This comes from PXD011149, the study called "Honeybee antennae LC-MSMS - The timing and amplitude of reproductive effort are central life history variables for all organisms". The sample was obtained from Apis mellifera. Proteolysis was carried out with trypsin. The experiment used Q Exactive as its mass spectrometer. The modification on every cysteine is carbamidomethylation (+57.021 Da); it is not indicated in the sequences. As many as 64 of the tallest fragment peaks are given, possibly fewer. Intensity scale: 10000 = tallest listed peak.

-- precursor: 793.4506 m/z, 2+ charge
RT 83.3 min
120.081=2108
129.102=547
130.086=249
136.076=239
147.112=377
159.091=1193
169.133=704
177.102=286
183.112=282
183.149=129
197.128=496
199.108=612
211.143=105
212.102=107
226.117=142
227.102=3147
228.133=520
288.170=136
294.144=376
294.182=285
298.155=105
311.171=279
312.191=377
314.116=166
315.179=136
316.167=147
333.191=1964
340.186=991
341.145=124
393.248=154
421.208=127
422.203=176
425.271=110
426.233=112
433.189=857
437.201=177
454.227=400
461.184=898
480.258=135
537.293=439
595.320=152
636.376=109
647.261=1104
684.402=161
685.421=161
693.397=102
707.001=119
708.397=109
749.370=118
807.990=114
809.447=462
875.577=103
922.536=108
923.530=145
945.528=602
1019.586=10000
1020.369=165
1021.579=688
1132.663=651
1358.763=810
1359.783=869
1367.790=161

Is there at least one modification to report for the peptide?
No.

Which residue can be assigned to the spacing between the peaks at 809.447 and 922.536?
The peaks are 113.089 apart, matching leucine or isoleucine (L/I) with residue mass 113.084.

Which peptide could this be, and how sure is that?
LNPEIPITLLYGSR, firm

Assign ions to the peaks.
{"imm Y": 136.076, "b2+": 228.133, "internal-PIT-H2O": 294.182, "internal-PIT": 312.191, "internal-PEI": 340.186, "internal-NPE": 341.145, "internal-LYGS": 421.208, "internal-IPIT": 425.271, "a4+": 426.233, "b4-NH3+": 437.201, "b4+": 454.227, "y5+": 595.320, "y6+": 708.397, "y7+": 809.447, "y8+": 922.536, "y9+": 1019.586, "y10+": 1132.663, "y12+": 1358.763}

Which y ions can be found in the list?
y5, y6, y7, y8, y9, y10 and y12.

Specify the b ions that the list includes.
b2 and b4.

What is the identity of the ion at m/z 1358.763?
m/z 1358.763 = y12+; the last 12 residues (PEIPITLLYGSR), charge 1+.